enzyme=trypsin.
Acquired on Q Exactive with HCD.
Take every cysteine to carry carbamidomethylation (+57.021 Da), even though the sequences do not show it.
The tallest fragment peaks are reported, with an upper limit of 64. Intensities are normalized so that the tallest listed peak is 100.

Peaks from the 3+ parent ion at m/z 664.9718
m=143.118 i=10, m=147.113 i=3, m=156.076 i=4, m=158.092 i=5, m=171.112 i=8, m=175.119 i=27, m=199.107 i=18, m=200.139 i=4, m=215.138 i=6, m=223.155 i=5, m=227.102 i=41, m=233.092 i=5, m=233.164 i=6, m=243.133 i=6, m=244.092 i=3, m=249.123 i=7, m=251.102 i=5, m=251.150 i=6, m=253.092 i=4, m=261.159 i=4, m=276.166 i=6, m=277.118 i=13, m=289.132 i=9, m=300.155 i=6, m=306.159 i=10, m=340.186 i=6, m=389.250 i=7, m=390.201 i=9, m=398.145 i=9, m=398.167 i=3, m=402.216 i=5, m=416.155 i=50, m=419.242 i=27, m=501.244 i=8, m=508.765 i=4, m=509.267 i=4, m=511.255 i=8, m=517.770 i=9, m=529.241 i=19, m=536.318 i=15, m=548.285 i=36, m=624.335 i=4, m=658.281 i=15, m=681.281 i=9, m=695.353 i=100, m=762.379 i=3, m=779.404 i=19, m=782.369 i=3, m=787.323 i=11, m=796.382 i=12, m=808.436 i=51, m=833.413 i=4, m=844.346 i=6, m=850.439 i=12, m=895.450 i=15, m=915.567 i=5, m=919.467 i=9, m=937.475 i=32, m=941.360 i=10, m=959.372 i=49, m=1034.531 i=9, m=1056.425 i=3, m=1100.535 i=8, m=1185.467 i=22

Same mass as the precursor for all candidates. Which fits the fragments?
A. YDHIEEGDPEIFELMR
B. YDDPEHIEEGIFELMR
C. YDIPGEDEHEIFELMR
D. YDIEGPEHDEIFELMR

YDHIEEGDPEIFELMR, option A. b and y ion matches: 17 for A, 7 for B, 9 for C and 9 for D.

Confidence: confident, 99%
What each peak is:
- 695.353: y5
- 808.436: y6
- 416.155: b3
- 959.372: b8
- 227.102: int. PE
- 548.285: y4
- 937.475: y7
- 175.119: y1
- 419.242: y3
- 1185.467: b10
- 529.241: b4
- 199.107: int. PE-CO
- 658.281: b5
- 277.118: int. FE
- 787.323: b6
- 306.159: y2
- 941.360: b8-H2O
- 517.770: y8^2+
- 919.467: y7-H2O
- 390.201: int. EIF
- 289.132: y2-NH3
- 398.145: b3-H2O
- 1034.531: y8
- 501.244: a4
- 249.123: int. FE-CO
- 844.346: b7
- 233.164: int. IF-CO
- 251.150: int. HI
- 340.186: int. PEI
- 243.133: int. IE
- 215.138: int. IE-CO
- 402.216: y3-NH3
- 251.102: a2
- 223.155: int. HI-CO
- 158.092: y1-NH3
- 253.092: int. DH
- 509.267: y8-H2O^2+ isotope
- 508.765: y8-H2O^2+
- 261.159: int. IF
- 1056.425: b9